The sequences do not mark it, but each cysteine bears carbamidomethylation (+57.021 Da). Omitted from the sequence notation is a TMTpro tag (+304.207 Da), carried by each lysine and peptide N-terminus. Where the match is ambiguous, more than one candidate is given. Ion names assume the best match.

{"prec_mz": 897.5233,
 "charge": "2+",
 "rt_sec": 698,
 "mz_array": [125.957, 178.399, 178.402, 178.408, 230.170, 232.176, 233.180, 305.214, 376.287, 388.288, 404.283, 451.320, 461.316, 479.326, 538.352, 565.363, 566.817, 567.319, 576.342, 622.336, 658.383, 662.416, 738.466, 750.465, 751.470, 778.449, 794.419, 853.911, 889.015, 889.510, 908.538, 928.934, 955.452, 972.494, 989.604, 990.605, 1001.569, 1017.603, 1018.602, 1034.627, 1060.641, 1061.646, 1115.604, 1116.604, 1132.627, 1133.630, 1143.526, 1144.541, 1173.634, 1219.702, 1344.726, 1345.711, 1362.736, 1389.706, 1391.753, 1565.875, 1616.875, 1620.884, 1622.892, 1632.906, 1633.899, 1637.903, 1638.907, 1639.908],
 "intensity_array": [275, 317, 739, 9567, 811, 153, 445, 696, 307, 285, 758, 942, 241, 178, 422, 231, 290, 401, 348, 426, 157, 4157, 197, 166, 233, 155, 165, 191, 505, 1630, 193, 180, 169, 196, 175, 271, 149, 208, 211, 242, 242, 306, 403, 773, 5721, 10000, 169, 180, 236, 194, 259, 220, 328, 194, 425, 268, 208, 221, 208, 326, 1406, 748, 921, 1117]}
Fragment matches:
- 451.320: y(1) +K
- 565.363: y(2) +N
- 662.416: y(3) +P
- 461.316: b(1) +R
- 576.342: b(2) +D
- 1017.603: b(6)
- 1132.627: b(7) +D
- 566.817: b(7)²⁺
- 658.383: b(3)-NH3
- 1115.604: b(7)-NH3
- 989.604: a(6)
- 889.015: precursor-NH3²⁺
- 305.214: cleaved tag
- 567.319: b(7)²⁺ 13C
- 1018.602: b(6) 13C
Peptide candidates: {"RDVTQLDPNK": "confident"}
Precursor error: +1.6 ppm
From protein: FAS-associated factor 1 (FAF1, Q9UNN5)
Measured neutral mass: 1793.032 Da
Order not shown by the fragments: V3-L6

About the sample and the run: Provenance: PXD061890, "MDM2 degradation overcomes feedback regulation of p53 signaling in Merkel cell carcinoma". Sampled organism(s): Homo sapiens. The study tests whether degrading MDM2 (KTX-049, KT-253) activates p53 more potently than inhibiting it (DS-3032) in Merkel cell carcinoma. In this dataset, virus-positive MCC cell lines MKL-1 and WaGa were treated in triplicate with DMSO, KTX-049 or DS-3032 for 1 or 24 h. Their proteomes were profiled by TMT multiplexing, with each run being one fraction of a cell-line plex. Proteolytic enzyme: trypsin. Run on Orbitrap Fusion Lumos, fragmented with HCD.